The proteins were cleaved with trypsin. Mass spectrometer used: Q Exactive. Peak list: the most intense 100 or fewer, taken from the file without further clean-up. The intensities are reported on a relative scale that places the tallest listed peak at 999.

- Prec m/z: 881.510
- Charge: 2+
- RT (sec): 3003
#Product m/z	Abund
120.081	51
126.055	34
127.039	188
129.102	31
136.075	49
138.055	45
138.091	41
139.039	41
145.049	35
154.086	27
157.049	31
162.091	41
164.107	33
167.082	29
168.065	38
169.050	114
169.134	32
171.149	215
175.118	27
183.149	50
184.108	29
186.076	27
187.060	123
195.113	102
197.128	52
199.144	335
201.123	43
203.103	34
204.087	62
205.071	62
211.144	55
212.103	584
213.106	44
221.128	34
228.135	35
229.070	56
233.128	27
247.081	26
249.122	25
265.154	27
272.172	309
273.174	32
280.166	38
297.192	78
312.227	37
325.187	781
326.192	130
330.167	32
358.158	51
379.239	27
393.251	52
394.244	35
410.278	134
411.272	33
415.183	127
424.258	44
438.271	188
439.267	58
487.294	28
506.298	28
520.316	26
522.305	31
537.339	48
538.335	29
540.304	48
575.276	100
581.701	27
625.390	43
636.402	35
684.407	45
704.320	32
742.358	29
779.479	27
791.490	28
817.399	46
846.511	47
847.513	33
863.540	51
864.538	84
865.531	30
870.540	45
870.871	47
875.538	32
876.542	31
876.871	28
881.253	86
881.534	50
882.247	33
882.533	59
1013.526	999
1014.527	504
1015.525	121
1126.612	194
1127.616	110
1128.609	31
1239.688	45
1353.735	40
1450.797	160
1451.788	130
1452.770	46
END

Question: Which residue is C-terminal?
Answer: Arginine, R.

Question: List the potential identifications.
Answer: VVLPNIIPVLESSEPR, probability 99%

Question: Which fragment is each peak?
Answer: a2 at 171.149; y1 at 175.118; b2 at 199.144; y2 at 272.172; y2+i at 273.174; b3 at 312.227; internal LPN at 325.187; internal LPN+i at 326.192; internal LES at 330.167; internal VLPN at 424.258; internal LPNI at 438.271; b5-NH3 at 506.298; y5 at 575.276; b6 at 636.402; y6 at 704.320; y7 at 817.399; y9 at 1013.526; y9+i at 1014.527; y9+2i at 1015.525; y10 at 1126.612; y10+i at 1127.616; y11 at 1239.688; y12 at 1353.735; y13 at 1450.797; y13+i at 1451.788

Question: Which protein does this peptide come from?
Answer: ARM repeat-containing protein (AA0117_g940, A0A177DWZ3, Alternaria alternata), residues 451 to 466.

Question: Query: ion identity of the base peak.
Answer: m/z: 1013.526 | Ion: y9 | Description: the last 9 residues (PVLESSEPR), charge 1+

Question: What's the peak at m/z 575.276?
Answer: The peak at m/z 575.276 is assigned to y5, which represents the last 5 residues (SSEPR), charge 1+.